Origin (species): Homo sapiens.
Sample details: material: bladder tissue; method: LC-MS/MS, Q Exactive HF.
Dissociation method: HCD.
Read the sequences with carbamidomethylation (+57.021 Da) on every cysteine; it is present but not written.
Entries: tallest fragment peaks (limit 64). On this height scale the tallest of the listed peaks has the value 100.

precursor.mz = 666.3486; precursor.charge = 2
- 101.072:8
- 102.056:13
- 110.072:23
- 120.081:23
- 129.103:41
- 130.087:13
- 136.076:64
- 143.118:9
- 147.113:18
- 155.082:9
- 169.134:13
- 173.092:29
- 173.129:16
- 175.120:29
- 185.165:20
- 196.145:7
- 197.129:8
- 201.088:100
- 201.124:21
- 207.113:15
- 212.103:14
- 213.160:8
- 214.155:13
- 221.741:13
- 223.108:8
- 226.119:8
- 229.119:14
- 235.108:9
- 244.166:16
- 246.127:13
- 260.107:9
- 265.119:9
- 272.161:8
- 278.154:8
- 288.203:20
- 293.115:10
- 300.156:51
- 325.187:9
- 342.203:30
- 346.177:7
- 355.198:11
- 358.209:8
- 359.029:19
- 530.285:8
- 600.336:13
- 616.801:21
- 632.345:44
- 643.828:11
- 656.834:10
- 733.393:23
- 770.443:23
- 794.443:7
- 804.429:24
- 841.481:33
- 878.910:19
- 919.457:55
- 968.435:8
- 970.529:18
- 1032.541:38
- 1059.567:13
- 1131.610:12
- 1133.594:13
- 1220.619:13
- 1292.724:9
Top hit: AEVLDATPSGIMK
Match confidence: 0.99
Calculated monoisotopic mass: 1330.6803 Da
Precursor error: +1.8 ppm
Backbone bonds with an ion: 8 of 12
What each peak is: E immonium 102.056, y1-H2O 129.103, y1-NH3 130.087, y1 147.113, a2 173.092, b2 201.088, a3 272.161, y2 278.154, b3 300.156, EVL internal 342.203, PSGI internal 355.198, y6 632.345, y7 733.393, y8 804.429, y9 919.457, y10 1032.541, y11 1131.610